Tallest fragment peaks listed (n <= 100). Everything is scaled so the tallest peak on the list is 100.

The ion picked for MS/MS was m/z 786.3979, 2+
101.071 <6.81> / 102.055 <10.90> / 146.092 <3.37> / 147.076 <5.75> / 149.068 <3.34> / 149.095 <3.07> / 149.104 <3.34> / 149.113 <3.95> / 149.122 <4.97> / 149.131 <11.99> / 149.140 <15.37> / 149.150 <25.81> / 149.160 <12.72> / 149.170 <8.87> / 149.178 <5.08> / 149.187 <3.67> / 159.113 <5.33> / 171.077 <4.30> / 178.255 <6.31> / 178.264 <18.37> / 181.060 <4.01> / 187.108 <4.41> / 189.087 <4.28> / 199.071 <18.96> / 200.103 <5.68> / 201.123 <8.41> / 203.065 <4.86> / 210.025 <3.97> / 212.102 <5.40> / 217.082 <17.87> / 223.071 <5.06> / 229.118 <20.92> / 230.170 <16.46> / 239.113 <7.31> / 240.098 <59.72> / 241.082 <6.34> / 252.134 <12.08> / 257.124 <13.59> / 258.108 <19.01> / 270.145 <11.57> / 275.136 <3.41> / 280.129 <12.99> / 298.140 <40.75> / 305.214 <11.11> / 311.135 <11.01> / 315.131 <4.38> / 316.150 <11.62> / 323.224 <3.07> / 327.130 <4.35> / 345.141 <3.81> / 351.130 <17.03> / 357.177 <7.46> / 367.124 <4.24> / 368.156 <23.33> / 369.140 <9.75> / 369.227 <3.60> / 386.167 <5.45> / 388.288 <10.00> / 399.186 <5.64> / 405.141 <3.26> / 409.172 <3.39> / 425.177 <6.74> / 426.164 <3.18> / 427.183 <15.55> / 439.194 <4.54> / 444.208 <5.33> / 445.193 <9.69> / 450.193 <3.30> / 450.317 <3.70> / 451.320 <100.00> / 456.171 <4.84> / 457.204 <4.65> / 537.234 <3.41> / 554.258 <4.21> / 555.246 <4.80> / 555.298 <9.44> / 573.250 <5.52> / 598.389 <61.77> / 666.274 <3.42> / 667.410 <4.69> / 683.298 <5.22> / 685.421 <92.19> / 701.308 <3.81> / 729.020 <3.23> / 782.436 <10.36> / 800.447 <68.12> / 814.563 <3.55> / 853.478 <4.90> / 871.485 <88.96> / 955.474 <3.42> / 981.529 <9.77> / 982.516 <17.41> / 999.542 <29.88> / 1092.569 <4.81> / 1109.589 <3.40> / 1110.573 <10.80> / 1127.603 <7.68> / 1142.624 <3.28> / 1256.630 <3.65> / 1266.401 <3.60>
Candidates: {"ESVEQQADSFK(tmtpro)": 0.99}
Modifications: a TMTpro tag on K11 | Molecular formula: C61[13C]7H107N15[15N]2O25 | Error: +0.8 ppm | Share of listed intensity explained: 70% | Bond coverage: 9 of 10 | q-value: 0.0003 | Source protein: Dynamin-like GTPase OPA1, mitochondrial (Opa1, P58281) | Protein positions: 558-568 | Protein's organism: Mus musculus | Residues whose order the peaks leave open: E1-S2
Assignments: y1 = 451.32, y3 = 685.42, y5 = 871.49, y4 = 800.45, y2 = 598.39, internal-EQ-H2O = 240.10, b3-H2O = 298.14, y6 = 999.54, internal-EQQ-H2O = 368.16, internal-VE = 229.12, internal-EQ = 258.11, b2-H2O = 199.07, b2 = 217.08, y6-NH3 = 982.52, b4-H2O = 427.18, internal-QQ = 257.12, b3 = 316.15, intact tag = 305.21, a1 = 102.06, y7-NH3 = 1110.57, y4-H2O = 782.44, y6-H2O = 981.53, b4 = 445.19, y7-H2O++ = 555.30, internal-VE-CO = 201.12, y7 = 1127.60, internal-VEQ = 357.18, immonium Q = 101.07, internal-QA = 200.10, b5 = 573.25, internal-EQQ = 386.17, internal-SVEQ = 444.21, internal-SV-CO = 159.11, b6-H2O = 683.30, y5-H2O = 853.48, internal-DS = 203.07, b5-H2O = 555.25, y3-H2O = 667.41, internal-EQQA = 457.20, internal-SV = 187.11, internal-QAD = 315.13, a2 = 189.09, b6 = 701.31, y7-H2O = 1109.59

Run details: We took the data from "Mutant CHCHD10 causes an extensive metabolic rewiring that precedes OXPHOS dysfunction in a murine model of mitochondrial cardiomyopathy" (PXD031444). The sample was sourced from Mus musculus. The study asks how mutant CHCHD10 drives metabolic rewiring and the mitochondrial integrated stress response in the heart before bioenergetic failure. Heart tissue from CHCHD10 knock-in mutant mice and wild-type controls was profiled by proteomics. Sample details: material: heart. Peptides were generated by digestion with trypsin. For these measurements the instrument was Orbitrap Fusion Lumos and fragmentation was done by HCD.